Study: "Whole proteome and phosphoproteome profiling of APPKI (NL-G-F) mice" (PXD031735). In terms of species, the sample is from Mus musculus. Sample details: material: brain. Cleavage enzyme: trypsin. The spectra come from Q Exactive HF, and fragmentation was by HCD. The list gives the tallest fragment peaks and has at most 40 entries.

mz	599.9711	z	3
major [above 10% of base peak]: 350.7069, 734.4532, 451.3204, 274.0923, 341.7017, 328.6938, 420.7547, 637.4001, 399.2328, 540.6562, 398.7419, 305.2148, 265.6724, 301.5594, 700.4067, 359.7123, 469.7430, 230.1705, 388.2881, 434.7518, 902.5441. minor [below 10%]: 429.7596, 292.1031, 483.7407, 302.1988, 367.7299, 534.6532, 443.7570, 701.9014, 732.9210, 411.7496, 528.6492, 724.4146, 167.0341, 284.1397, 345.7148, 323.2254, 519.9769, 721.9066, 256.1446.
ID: [TMTpro]-S[Phospho]RTS[Phospho]PAPWK[TMTpro]
ID confidence: very likely, 85%
Could also be: [TMTpro]-S[Phospho]RT[Phospho]SPAPWK[TMTpro] - long shot, 10%
PTMs: a TMTpro tag on the N-terminus, phosphorylation on S1, phosphorylation on S4 and a TMTpro tag on K9; Elemental formula: C62[13C]14H124N16[15N]4O25P2; Mass error: +2.3 ppm; Explained intensity: 29%; Bond coverage: 4 of 8; Protein: Serine/arginine repetitive matrix protein 2 (Srrm2, Q8BTI8); Species: Mus musculus
Explained peaks for the leading candidate: 451.3204 y1 | 637.4001 y2 | 734.4532 y3 | 367.7299 y3²⁺ | 902.5441 y5 | 265.6724 b2-H3PO4²⁺ | 483.7407 b6-H3PO4²⁺ | 305.2148 intact tag